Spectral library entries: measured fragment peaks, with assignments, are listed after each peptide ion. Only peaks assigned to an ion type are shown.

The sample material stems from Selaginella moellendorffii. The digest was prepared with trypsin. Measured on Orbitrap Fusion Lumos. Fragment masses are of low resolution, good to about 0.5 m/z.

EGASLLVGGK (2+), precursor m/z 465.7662
261.26 45 y3
327.29 6 b4-H2O
360.30 30 y4
361.28 6 y4 isotope
373.04 5 y8++
440.31 25 b5-H2O
441.34 6 b5-H2O isotope
456.92 100 prec-H2O++
473.45 57 y5
474.44 14 y5 isotope
553.41 37 b6-H2O
554.47 9 b6-H2O isotope
586.53 13 y6
587.55 6 y6 isotope
652.54 64 b7-H2O
653.50 19 b7-H2O isotope
673.60 8 y7
674.53 4 y7 isotope
709.49 5 b8-H2O
Confidence: 99%

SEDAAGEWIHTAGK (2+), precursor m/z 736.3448
513.53 21 y5
570.97 18 y11++
626.54 13 y6
628.65 39 y12++
727.67 100 prec-H2O++
812.66 31 y7
813.69 13 y7 isotope
998.70 69 y9
999.73 29 y9 isotope
1069.82 28 y10
1070.78 14 y10 isotope
1096.70 15 b10
1197.84 15 b11
Confidence: 99%